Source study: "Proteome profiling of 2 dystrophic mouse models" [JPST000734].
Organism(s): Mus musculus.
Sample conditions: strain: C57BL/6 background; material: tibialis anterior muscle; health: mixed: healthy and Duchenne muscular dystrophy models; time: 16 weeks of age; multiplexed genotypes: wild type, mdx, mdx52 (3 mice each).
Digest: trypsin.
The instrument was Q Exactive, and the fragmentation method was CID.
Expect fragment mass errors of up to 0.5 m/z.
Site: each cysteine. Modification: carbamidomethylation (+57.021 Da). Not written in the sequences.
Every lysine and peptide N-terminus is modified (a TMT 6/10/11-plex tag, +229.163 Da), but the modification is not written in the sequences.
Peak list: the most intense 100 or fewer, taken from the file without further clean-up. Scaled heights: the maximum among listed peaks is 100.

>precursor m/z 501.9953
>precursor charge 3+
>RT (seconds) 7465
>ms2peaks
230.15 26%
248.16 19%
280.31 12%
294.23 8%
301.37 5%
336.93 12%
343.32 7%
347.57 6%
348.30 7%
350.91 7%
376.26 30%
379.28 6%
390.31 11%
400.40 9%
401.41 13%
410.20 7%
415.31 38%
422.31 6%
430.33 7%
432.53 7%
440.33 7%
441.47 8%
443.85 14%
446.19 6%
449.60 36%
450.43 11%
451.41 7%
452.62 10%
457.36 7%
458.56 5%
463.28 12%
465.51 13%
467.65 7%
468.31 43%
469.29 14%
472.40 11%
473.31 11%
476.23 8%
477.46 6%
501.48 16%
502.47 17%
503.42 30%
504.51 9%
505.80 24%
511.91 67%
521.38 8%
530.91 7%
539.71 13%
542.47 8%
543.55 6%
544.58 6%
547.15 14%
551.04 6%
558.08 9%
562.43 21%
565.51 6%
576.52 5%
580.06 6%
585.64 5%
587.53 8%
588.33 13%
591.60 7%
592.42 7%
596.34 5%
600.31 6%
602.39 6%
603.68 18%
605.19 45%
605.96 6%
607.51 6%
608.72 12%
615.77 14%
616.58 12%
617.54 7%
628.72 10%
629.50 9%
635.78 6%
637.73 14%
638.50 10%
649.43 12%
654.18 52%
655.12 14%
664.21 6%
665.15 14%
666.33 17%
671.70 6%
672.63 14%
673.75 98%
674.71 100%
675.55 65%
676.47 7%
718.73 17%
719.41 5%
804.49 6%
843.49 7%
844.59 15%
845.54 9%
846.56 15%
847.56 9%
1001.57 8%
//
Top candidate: KIEIGEK
Match probability: 0.90
Elemental formula: C60[13C]12H125N12[15N]3O18
Monoisotopic mass: 1502.9641 Da
Mass error: +0.0 ppm
Share of listed intensity explained: 8%
Backbone bonds with an ion: 5 of 6
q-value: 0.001
From protein: Histone-lysine N-methyltransferase MECOM (Mecom, P14404)
Location: 101-107
Organism: Mus musculus
Order not fixed by the main ion series: G5-E6
Fragment annotation:
* 376.26 = y1+ +K
* 562.43 = y3+ +GE
* 804.49 = y5+ +EI
* 587.53 = b1+ +K
* 415.31 = b3++ +IE
* 672.63 = a2+